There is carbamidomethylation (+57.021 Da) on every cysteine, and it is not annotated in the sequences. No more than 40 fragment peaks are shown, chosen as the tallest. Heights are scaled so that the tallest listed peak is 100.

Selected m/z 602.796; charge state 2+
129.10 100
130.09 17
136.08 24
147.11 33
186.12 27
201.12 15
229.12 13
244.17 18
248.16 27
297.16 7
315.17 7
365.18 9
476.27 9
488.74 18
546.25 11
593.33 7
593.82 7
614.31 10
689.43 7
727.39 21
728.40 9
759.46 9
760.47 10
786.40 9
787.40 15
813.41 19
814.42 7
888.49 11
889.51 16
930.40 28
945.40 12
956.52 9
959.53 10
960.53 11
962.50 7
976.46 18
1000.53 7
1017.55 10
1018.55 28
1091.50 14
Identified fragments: 147.11 is y1 +K, 813.41 is y7, 976.46 is y8 +Y, 488.74 is y8²⁺, 1091.50 is y9 +N(deam), 546.25 is y9²⁺, 229.12 is b2 +LN(deam), 945.40 is b8, 129.10 is y1-H2O, 130.09 is y1-NH3, 593.33 is y5-H2O, 201.12 is a2, 136.08 is immonium Y
First choice: LN(deam)YSDHDVIK - near certain, 99%
Elemental formula: C53H81N13O19 | Explained intensity: 47% | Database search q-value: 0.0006 | Species: Mus musculus | Measured neutral mass: 1203.577 Da | Order not fixed by the main ion series: S4-V8

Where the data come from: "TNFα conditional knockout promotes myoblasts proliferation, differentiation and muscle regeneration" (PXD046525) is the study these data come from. The sample comes from Mus musculus. Sample details: material: primary myoblasts; genotype: floxed control (Tnf flox); time: 2 days differentiation; extract: nuclear protein fraction. The proteins had been digested by trypsin. Acquired on Orbitrap Exploris 480 with HCD.